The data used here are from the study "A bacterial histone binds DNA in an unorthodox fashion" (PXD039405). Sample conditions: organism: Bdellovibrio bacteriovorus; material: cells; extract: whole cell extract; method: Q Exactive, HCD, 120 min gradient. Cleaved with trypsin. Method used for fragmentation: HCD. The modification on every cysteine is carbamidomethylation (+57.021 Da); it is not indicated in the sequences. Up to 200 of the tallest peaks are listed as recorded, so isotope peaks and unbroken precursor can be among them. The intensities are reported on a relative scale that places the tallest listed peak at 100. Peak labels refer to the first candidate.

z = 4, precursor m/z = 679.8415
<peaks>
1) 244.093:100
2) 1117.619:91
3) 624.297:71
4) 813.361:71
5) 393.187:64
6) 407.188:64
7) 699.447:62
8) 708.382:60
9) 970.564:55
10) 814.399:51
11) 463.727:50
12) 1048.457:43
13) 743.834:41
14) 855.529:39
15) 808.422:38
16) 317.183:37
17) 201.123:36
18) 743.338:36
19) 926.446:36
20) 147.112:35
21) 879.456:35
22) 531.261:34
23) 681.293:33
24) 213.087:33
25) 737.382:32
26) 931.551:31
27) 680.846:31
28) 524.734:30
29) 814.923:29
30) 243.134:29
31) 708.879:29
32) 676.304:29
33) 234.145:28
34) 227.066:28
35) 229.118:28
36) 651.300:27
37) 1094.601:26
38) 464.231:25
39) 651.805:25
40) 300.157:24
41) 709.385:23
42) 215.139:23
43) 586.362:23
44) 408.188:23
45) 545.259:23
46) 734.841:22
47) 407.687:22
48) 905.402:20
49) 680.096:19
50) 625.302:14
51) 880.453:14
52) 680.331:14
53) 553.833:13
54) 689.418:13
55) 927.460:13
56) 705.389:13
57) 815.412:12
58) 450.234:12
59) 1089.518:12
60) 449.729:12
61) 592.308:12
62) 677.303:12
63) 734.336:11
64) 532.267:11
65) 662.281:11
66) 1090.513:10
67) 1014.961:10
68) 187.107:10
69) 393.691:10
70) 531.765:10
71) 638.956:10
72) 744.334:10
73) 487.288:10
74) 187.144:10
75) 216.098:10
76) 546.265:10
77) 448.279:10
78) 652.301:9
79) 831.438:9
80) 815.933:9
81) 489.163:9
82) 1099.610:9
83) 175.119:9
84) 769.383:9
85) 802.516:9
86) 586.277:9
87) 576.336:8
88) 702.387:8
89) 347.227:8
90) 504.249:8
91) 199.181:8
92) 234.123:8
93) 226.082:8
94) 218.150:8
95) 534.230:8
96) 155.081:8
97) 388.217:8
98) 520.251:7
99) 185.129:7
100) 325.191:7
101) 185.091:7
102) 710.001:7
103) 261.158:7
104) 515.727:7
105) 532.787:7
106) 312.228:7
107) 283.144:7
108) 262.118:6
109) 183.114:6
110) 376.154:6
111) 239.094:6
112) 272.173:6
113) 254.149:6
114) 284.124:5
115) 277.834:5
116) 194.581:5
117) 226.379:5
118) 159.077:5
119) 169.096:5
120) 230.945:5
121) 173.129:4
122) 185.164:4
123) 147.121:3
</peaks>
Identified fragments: 147.112 is y1 +K, 234.145 is y2 +S, 347.227 is y3 +L, 448.279 is y4 +T, 576.336 is y5 +Q, 689.418 is y6 +L, 802.516 is y7 +L, 931.551 is y8 +E, 1094.601 is y9 +Y, 708.382 is y12 2+ +PSH, 769.383 is y19 3+, 676.304 is b6, 813.361 is b7 +H, 407.188 is b7 2+, 926.446 is b8 +L, 463.727 is b8 2+, 1089.518 is b9 +Y, 545.259 is b9 2+, 651.300 is b11 2+ +PD, 743.338 is b13 2+ +PS, 638.956 is b16 3+ +HYE, 734.336 is b13-H2O 2+, 734.841 is b13-NH3 2+, 155.081 is a2, 300.157 is internal ALD, 534.230 is internal PDPSH, 407.687 is b7 2+ isotope, 408.188 is b7 2+ 2nd isotope, 464.231 is b8 2+ isotope, 651.805 is b11 2+ isotope, 652.301 is b11 2+ 2nd isotope, 677.303 is b6 isotope, 708.879 is y12 2+ isotope, 709.385 is y12 2+ 2nd isotope, 743.834 is b13 2+ isotope, 744.334 is b13 2+ 2nd isotope, 1090.513 is b9 isotope
First choice: [-17.0265]-QALDHQHLYPDPSHYELLQTLSK 0.99
Modifications: cyclisation to pyroglutamate on the N-terminus
Formula: C123H182N32O38
Calculated monoisotopic mass: 2715.3293 Da
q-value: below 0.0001
Residues whose order the peaks leave open: Q1-D4, H5-Q6, P10-D11, P12-S13